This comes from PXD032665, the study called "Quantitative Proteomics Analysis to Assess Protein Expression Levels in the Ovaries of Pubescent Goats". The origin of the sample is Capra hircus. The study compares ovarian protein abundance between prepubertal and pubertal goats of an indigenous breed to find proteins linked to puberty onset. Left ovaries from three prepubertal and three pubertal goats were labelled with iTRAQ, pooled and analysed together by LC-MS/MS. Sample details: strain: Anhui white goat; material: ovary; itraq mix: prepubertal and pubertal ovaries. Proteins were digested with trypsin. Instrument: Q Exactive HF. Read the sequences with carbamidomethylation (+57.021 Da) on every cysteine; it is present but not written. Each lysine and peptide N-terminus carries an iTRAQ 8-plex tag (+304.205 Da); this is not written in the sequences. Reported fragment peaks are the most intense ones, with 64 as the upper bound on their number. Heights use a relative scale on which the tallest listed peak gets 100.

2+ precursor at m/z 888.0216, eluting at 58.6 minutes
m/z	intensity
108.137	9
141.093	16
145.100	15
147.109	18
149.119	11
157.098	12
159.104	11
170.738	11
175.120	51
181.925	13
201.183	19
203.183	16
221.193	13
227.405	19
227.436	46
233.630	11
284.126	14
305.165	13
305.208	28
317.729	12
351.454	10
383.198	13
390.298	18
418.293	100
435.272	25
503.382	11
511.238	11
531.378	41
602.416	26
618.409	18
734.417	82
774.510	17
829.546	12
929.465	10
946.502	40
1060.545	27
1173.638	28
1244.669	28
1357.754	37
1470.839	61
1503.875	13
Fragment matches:
y1 +R 175.120
y3 +LF 435.272
y6 +AVE 734.417
y8 +PD 946.502
y9 +N 1060.545
y10 +L 1173.638
y11 +A 1244.669
y12 +L 1357.754
b1 +L 418.293
b2 +L 531.378
b3 +A 602.416
b5 +LN 829.546
y2-17 305.165
y8-17 929.465
a1 390.298
a2 503.382
internal PDA 284.126
ID: LLALNPDAVELFR, 99%
Chemical formula: C75[13C]7H135N20[15N]O22 | Calculated mass: 1774.0296 Da